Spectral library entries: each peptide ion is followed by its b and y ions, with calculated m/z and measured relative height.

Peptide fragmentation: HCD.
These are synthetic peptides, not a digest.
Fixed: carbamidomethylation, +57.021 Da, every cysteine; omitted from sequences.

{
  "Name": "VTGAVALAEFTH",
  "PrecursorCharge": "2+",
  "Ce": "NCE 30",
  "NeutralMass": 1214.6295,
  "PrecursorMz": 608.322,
  "x": [156.077, 201.123, 257.124, 258.145, 329.182, 404.193, 428.250, 499.287, 533.235, 604.273, 717.357, 788.394, 887.462, 958.499, 1015.521, 1116.568],
  "rel_int": [32, 48, 26, 13, 80, 28, 14, 9, 23, 62, 54, 100, 51, 10, 69, 19],
  "assignment": ["y1", "b2", "y2", "b3", "b4", "y3", "b5", "b6", "y4", "y5", "y6", "y7", "y8", "y9", "y10", "y11"]
}

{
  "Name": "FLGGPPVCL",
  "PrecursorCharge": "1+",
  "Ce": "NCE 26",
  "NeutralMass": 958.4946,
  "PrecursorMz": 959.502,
  "x": [292.133, 375.203, 472.255, 488.254, 569.308, 585.307, 642.328, 668.377, 699.349, 812.433, 828.407],
  "rel_int": [2, 2, 5, 6, 4, 100, 17, 33, 20, 3, 22],
  "assignment": ["y2", "b4", "b5", "y4", "b6", "y5", "y6", "b7", "y7", "y8", "b8"]
}

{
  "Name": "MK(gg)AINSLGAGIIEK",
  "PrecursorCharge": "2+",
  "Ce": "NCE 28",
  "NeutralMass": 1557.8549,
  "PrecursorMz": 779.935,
  "x": [147.113, 276.155, 374.186, 389.239, 445.223, 502.324, 558.307, 559.345, 630.382, 672.350, 687.404, 714.414, 759.382, 800.488, 872.466, 887.520, 1000.524, 1001.563, 1057.546, 1114.647, 1170.630, 1185.684, 1283.714, 1412.757],
  "rel_int": [12, 14, 41, 18, 37, 4, 24, 12, 9, 14, 37, 25, 5, 10, 10, 30, 6, 67, 7, 46, 12, 100, 9, 4],
  "assignment": ["y1", "y2", "b2", "y3", "b3", "y4", "b4", "y5", "y6", "b5", "y7", "y13^2", "b6", "y8", "b7", "y9", "b9", "y10", "b10", "y11", "b11", "y12", "b12", "b13"]
}

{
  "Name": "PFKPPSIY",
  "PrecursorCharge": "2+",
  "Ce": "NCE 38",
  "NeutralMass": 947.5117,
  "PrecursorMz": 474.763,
  "x": [182.081, 235.642, 245.128, 295.165, 327.684, 373.223, 384.226, 470.276, 479.250, 576.303, 654.361, 704.398, 767.445, 851.466],
  "rel_int": [69, 3, 19, 11, 9, 14, 3, 8, 12, 100, 13, 10, 3, 5],
  "assignment": ["y1", "b4^2", "b2", "y2", "b6^2", "b3", "b7^2", "b4", "y4", "y5", "b6", "y6", "b7", "y7"]
}

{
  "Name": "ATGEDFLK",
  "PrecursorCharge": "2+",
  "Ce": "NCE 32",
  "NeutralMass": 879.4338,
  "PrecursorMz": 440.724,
  "x": [147.113, 173.092, 260.197, 405.206, 407.265, 522.292, 651.335, 708.356, 809.404],
  "rel_int": [16, 24, 20, 6, 17, 19, 14, 100, 22],
  "assignment": ["y1", "b2", "y2", "y7^2", "y3", "y4", "y5", "y6", "y7"]
}

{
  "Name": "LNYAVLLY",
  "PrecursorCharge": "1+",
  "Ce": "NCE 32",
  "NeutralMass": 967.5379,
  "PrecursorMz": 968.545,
  "x": [228.134, 295.165, 391.198, 462.235, 561.303, 674.387, 787.471],
  "rel_int": [71, 19, 100, 100, 78, 34, 7],
  "assignment": ["b2", "y2", "b3", "b4", "b5", "b6", "b7"]
}

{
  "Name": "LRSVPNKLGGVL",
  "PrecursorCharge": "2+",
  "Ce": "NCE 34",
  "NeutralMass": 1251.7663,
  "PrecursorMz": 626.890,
  "x": [132.102, 231.170, 357.224, 398.245, 454.787, 456.293, 483.298, 511.809, 561.343, 667.389, 795.484, 797.488, 965.589, 983.588, 1022.611],
  "rel_int": [25, 16, 16, 18, 36, 100, 27, 14, 18, 49, 54, 14, 8, 15, 11],
  "assignment": ["y1", "y2", "b3", "b7^2", "b8^2", "b4", "b9^2", "b10^2", "b11^2", "b6", "b7", "y8", "b9", "y10", "b10"]
}

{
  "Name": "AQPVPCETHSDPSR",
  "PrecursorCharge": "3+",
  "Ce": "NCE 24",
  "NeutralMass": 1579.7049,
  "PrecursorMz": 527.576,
  "x": [200.103, 359.204, 561.263, 593.251, 642.786, 691.312, 1185.495],
  "rel_int": [33, 11, 1, 100, 3, 91, 5],
  "assignment": ["b2", "y3", "y5", "y10^2", "y11^2", "y12^2", "y10"]
}

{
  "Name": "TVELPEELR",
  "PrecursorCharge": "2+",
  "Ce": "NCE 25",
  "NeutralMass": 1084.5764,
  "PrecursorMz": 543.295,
  "x": [175.119, 201.123, 288.203, 322.174, 330.166, 378.716, 417.246, 443.250, 492.772, 546.288, 643.341, 756.425, 885.468],
  "rel_int": [2, 88, 5, 25, 68, 4, 2, 15, 2, 2, 100, 26, 92],
  "assignment": ["y1", "b2", "y2", "y5^2", "b3", "y6^2", "y3", "b4", "y8^2", "y4", "y5", "y6", "y7"]
}

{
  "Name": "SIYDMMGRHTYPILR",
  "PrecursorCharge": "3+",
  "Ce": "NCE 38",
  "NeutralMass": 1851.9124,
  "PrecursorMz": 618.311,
  "x": [175.119, 201.123, 249.674, 288.203, 401.287, 450.259, 479.214, 498.340, 528.309, 556.820, 622.340, 661.403, 687.860, 745.374, 762.451, 826.905, 883.447, 899.510, 954.417],
  "rel_int": [40, 22, 2, 6, 3, 3, 2, 27, 2, 11, 15, 12, 78, 48, 15, 100, 2, 19, 1],
  "assignment": ["y1", "b2", "y4^2", "y2", "y3", "y7^2", "b4", "y4", "y8^2", "y9^2", "y10^2", "y5", "y11^2", "y12^2", "y6", "y13^2", "y14^2", "y7", "b8"]
}

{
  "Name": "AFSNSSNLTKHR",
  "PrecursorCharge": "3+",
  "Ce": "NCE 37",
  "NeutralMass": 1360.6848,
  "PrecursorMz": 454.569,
  "x": [175.119, 219.113, 312.178, 384.727, 428.243, 440.273, 471.759, 528.781, 541.320, 572.297, 654.405, 768.448, 855.480, 942.512],
  "rel_int": [100, 25, 50, 3, 10, 31, 15, 5, 66, 19, 31, 39, 31, 34],
  "assignment": ["y1", "b2", "y2", "y6^2", "y7^2", "y3", "y8^2", "y9^2", "y4", "y10^2", "y5", "y6", "y7", "y8"]
}

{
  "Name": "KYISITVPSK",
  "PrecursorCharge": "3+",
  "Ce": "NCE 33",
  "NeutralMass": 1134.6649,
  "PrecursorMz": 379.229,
  "x": [147.113, 166.102, 234.145, 292.166, 331.198, 405.250, 430.266, 492.282, 531.314, 605.366, 706.413],
  "rel_int": [26, 10, 43, 3, 100, 7, 10, 20, 9, 9, 5],
  "assignment": ["y1", "y3^2", "y2", "b2", "y3", "b3", "y4", "b4", "y5", "b5", "b6"]
}

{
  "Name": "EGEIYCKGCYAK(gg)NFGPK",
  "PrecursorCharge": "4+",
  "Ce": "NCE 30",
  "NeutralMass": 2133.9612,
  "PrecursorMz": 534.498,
  "x": [147.113, 187.071, 244.166, 301.187, 316.114, 402.722, 438.240, 448.255, 515.243, 519.772, 562.298, 569.597, 599.787, 607.292, 628.298, 692.346, 772.361, 804.436, 853.893, 875.473, 910.435, 1038.537, 1198.567, 1255.589],
  "rel_int": [8, 10, 20, 28, 5, 8, 8, 18, 27, 12, 43, 100, 8, 11, 12, 49, 69, 39, 43, 20, 4, 8, 4, 6],
  "assignment": ["y1", "b2", "y2", "y3", "b3", "y6^2", "y7^2", "y4", "y12^3", "y8^2", "y5", "y13^3", "y9^2", "y14^3", "y10^2", "y11^2", "y12^2", "y6", "y13^2", "y7", "y14^2", "y8", "y9", "y10"]
}